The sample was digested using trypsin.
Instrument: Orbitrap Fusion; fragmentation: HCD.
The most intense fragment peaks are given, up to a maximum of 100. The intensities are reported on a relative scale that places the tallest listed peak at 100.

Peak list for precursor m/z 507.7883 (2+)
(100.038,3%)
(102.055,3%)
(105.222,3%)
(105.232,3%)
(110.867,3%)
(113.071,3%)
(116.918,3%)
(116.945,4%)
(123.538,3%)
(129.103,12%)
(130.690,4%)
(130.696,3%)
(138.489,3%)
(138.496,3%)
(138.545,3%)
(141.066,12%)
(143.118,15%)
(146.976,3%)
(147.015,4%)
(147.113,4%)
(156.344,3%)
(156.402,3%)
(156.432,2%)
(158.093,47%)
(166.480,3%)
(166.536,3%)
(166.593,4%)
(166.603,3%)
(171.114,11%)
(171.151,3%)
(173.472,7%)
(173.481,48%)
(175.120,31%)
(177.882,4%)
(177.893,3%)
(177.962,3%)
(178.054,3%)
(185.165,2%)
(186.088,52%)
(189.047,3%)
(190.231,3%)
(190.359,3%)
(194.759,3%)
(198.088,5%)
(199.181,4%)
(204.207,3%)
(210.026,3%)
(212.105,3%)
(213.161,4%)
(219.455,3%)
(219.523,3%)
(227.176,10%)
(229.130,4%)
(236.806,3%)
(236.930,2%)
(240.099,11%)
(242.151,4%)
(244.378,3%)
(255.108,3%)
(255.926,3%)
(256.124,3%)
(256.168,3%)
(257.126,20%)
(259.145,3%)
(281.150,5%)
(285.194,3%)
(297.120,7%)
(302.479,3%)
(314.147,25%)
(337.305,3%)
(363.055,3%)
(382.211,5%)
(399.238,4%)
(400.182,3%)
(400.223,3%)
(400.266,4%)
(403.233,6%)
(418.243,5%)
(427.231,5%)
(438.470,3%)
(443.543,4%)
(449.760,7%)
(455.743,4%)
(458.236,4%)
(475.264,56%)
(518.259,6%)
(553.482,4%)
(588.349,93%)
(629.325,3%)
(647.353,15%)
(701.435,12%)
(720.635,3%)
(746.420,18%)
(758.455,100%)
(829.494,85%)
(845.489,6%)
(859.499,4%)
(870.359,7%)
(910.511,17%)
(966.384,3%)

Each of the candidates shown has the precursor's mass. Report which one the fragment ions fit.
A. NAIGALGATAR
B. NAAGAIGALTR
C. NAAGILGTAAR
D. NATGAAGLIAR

C, which is NAAGILGTAAR.

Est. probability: 0.99
Marked peaks: y1 = 175.120, y4 = 418.243, y5 = 475.264, y6 = 588.349, y7 = 701.435, y8 = 758.455, y9 = 829.494, b2 = 186.088, b3 = 257.126, b4 = 314.147, b5 = 427.231, y5-NH3 = 458.236, b3-NH3 = 240.099, b4-NH3 = 297.120, a2 = 158.093, a3 = 229.130, a5 = 399.238, internal GI-CO = 143.118, internal GI = 171.114, internal IL-CO = 199.181, internal IL = 227.176, internal AGI = 242.151